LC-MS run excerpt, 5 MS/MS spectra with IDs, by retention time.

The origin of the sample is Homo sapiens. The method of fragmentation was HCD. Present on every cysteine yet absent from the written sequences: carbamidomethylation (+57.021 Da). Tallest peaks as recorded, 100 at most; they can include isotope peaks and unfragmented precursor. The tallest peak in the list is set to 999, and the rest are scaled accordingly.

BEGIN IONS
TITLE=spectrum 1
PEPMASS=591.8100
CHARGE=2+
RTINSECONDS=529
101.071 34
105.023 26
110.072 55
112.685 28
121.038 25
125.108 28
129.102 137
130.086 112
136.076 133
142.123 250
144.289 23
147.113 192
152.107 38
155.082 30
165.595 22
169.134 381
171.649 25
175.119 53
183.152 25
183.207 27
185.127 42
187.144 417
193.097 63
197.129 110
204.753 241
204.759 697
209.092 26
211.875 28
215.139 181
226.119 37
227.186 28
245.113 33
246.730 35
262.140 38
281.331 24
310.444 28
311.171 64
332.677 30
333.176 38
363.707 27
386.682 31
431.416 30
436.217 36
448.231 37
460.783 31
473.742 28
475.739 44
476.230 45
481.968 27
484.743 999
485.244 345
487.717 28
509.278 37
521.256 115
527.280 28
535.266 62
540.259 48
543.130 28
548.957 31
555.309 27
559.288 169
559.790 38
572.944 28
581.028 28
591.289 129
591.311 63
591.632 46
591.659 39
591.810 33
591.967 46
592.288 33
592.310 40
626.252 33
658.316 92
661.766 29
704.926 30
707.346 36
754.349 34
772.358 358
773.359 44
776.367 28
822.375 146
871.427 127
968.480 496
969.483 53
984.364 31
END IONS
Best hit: LTPVNHSTADK, probability 99%
Monoisotopic mass: 1181.6041 Da; Bonds covered: 9 of 10
What each peak is:
- 147.113: y1+ +K
- 262.140: y2+ +D
- 333.176: y3+ +A
- 521.256: y5+ +ST
- 658.316: y6+ +H
- 772.358: y7+ +N
- 386.682: y7++
- 871.427: y8+ +V
- 436.217: y8++
- 968.480: y9+ +P
- 484.743: y9++
- 535.266: y10++ +T
- 215.139: b2+ +LT
- 129.102: y1-H2O+
- 130.086: y1-NH3+
- 245.113: y2-NH3+
- 754.349: y7-H2O+
- 475.739: y9-H2O++
- 476.230: y9-NH3++
- 197.129: b2-H2O+
- 187.144: a2+
- 591.810: parent++
- 311.171: int(PVN)
- 448.231: int(PVNH)
- 110.072: imm. H
- 485.244: y9++ isotope
- 592.310: parent++ isotope
- 773.359: y7+ isotope
- 969.483: y9+ isotope

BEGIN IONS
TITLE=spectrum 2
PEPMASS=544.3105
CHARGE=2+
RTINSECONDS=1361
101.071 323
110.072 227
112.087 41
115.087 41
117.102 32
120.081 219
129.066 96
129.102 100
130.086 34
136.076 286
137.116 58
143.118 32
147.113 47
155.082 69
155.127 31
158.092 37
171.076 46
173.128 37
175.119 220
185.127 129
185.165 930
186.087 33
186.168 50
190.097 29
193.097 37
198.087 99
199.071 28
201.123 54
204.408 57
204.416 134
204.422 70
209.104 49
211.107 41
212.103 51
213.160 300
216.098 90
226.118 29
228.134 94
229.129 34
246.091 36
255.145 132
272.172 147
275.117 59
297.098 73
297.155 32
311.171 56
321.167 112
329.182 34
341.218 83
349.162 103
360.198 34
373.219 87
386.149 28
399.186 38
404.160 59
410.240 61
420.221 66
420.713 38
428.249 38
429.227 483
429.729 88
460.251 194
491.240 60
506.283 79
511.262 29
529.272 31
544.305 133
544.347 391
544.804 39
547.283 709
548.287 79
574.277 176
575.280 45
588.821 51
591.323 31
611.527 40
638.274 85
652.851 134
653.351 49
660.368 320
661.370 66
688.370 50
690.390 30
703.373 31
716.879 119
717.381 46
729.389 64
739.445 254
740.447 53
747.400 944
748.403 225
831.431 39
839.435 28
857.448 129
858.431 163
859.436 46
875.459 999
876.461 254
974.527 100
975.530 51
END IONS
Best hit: IVQSLSSTPR, probability 99%
Monoisotopic mass: 1086.6033 Da; Bonds covered: 9 of 9
What each peak is:
- 175.119: y1+ +R
- 272.172: y2+ +P
- 373.219: y3+ +T
- 460.251: y4+ +S
- 547.283: y5+ +S
- 660.368: y6+ +L
- 747.400: y7+ +S
- 875.459: y8+ +Q
- 974.527: y9+ +V
- 213.160: b2+ +IV
- 341.218: b3+ +Q
- 428.249: b4+ +S
- 158.092: y1-NH3+
- 255.145: y2-NH3+
- 529.272: y5-H2O+
- 729.389: y7-H2O+
- 857.448: y8-H2O+
- 858.431: y8-NH3+
- 429.227: y8-H2O++
- 410.240: b4-H2O+
- 185.165: a2+
- 544.305: parent++
- 173.128: int(SL-CO)
- 198.087: int(QS-H2O)
- 201.123: int(SL)
- 216.098: int(QS)
- 228.134: int(VQ)
- 311.171: int(QSL-H2O)
- 329.182: int(QSL)
- 101.071: imm. Q
- 112.087: imm. R-NH3
- 186.168: a2+ isotope
- 429.729: y8-H2O++ isotope
- 544.804: parent++ isotope
- 548.287: y5+ isotope
- 661.370: y6+ isotope
- 748.403: y7+ isotope
- 859.436: y8-NH3+ isotope
- 876.461: y8+ isotope
- 975.530: y9+ isotope

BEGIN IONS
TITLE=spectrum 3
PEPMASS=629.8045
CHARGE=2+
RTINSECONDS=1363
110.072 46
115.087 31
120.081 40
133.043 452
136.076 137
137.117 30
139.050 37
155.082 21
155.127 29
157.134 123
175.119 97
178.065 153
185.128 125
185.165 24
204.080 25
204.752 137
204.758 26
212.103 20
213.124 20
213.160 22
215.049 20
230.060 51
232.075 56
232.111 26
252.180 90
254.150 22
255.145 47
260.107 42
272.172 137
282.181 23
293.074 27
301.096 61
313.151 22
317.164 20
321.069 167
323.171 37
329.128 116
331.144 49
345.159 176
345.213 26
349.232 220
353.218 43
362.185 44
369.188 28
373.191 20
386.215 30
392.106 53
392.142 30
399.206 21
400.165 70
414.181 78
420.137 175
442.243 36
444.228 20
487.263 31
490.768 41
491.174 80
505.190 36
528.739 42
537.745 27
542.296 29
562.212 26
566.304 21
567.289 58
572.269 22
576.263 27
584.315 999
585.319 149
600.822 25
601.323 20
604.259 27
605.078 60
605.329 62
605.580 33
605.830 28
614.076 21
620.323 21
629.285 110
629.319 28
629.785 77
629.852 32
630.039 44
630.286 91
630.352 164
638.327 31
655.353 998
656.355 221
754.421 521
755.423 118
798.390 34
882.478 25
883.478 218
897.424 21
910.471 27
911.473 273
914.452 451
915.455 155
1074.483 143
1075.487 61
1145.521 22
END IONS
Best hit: LACCVAPTNPR, probability 99%
Monoisotopic mass: 1257.5958 Da; Bonds covered: 10 of 10
What each peak is:
- 175.119: y1+ +R
- 272.172: y2+ +P
- 386.215: y3+ +N
- 487.263: y4+ +T
- 584.315: y5+ +P
- 655.353: y6+ +A
- 754.421: y7+ +V
- 914.452: y8+ +C
- 1074.483: y9+ +C
- 537.745: y9++
- 1145.521: y10+ +A
- 185.128: b2+ +LA
- 345.159: b3+ +C
- 505.190: b4+ +C
- 604.259: b5+ +V
- 255.145: y2-NH3+
- 369.188: y3-NH3+
- 566.304: y5-H2O+
- 567.289: y5-NH3+
- 638.327: y6-NH3+
- 897.424: y8-NH3+
- 528.739: y9-H2O++
- 157.134: a2+
- 317.164: a3+
- 576.263: a5+
- 204.080: int(AC-CO)
- 212.103: int(NP)
- 232.075: int(AC)
- 232.111: int(CV-CO)
- 260.107: int(CV)
- 293.074: int(CC-CO)
- 313.151: int(PTN)
- 321.069: int(CC)
- 331.144: int(CVA)
- 392.106: int(ACC)
- 420.137: int(CCV)
- 491.174: int(ACCV)
- 133.043: imm. C(cam)
- 585.319: y5+ isotope
- 656.355: y6+ isotope
- 755.423: y7+ isotope
- 915.455: y8+ isotope
- 1075.487: y9+ isotope

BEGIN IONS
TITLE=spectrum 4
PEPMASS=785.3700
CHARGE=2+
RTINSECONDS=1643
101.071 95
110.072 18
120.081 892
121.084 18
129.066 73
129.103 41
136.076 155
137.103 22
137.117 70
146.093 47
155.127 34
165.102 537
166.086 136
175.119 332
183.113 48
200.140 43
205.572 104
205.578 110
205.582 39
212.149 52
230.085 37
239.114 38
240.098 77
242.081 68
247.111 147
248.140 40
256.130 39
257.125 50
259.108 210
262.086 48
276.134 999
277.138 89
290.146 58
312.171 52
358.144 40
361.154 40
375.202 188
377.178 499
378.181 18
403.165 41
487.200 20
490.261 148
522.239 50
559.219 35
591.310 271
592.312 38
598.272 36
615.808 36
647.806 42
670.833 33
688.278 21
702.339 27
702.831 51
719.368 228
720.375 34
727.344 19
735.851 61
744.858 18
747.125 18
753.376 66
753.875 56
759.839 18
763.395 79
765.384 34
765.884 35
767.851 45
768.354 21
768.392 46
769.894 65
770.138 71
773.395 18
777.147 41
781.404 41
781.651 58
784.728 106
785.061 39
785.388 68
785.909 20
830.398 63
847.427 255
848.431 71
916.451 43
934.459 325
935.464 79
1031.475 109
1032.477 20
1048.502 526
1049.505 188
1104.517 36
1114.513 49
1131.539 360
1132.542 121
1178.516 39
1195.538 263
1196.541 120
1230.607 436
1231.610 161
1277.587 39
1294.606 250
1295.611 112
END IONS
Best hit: FQVM(ox)NSQQTISDR, probability 99%
Monoisotopic mass: 1568.7253 Da; Bonds covered: 11 of 12
What each peak is:
- 175.119: y1+ +R
- 290.146: y2+ +D
- 377.178: y3+ +S
- 490.261: y4+ +I
- 591.310: y5+ +T
- 719.368: y6+ +Q
- 847.427: y7+ +Q
- 934.459: y8+ +S
- 1048.502: y9+ +N
- 1195.538: y10+ +M(ox)
- 598.272: y10++
- 1294.606: y11+ +V
- 647.806: y11++
- 276.134: b2+ +FQ
- 375.202: b3+ +V
- 522.239: b4+ +M(ox)
- 702.339: y6-NH3+
- 830.398: y7-NH3+
- 916.451: y8-H2O+
- 1031.475: y9-NH3+
- 1131.539: y10-CH4SO+
- 1178.516: y10-NH3+
- 1230.607: y11-CH4SO+
- 1277.587: y11-NH3+
- 615.808: y11-CH4SO++
- 702.831: y12-H2O++
- 259.108: b2-NH3+
- 248.140: a2+
- 753.376: parent-CH4SO++
- 247.111: int(VM(ox))
- 257.125: int(QQ)
- 262.086: int(M(ox)N)
- 361.154: int(VM(ox)N)
- 101.071: imm. Q
- 120.081: imm. F
- 121.084: imm. F isotope
- 277.138: b2+ isotope
- 378.181: y3+ isotope
- 592.312: y5+ isotope
- 720.375: y6+ isotope
- 753.875: parent-CH4SO++ isotope
- 848.431: y7+ isotope
- 935.464: y8+ isotope
- 1032.477: y9-NH3+ isotope
- 1049.505: y9+ isotope
- 1132.542: y10-CH4SO+ isotope
- 1196.541: y10+ isotope
- 1231.610: y11-CH4SO+ isotope
- 1295.611: y11+ isotope

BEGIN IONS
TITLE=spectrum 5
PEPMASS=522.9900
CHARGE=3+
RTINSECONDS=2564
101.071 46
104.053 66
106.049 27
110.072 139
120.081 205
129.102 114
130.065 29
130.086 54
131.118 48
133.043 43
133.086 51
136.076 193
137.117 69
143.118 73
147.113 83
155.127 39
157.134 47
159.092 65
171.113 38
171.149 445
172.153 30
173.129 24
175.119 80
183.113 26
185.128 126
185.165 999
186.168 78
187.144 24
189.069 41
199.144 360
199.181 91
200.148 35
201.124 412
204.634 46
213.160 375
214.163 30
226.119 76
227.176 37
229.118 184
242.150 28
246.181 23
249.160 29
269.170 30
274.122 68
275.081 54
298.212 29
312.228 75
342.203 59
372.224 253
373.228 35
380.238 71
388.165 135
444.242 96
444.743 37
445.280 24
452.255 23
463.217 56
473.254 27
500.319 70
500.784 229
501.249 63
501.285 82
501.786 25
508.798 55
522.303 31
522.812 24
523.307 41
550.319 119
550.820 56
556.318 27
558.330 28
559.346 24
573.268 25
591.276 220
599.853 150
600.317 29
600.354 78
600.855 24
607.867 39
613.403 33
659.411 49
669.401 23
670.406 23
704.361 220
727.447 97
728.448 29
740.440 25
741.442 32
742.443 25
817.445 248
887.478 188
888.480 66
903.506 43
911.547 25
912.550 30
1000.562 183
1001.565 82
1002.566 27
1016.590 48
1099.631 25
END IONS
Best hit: RLVVVLCNLKPQK, probability 99%
Monoisotopic mass: 1565.9440 Da; Bonds covered: 9 of 12
What each peak is:
- 147.113: y1+ +K
- 372.224: y3+ +PQ
- 500.319: y4+ +K
- 613.403: y5+ +L
- 727.447: y6+ +N
- 887.478: y7+ +C
- 444.242: y7++
- 1000.562: y8+ +L
- 500.784: y8++
- 1099.631: y9+ +V
- 550.319: y9++
- 599.853: y10++ +V
- 129.102: y1-H2O+
- 130.086: y1-NH3+
- 242.150: y4-NH3++
- 101.071: imm. Q
- 133.043: imm. C(cam)
- 373.228: y3+ isotope
- 444.743: y7++ isotope
- 501.285: y8++ isotope
- 501.786: y8++ 2nd isotope
- 550.820: y9++ isotope
- 600.354: y10++ isotope
- 600.855: y10++ 2nd isotope
- 728.448: y6+ isotope
- 888.480: y7+ isotope
- 1001.565: y8+ isotope
- 1002.566: y8+ 2nd isotope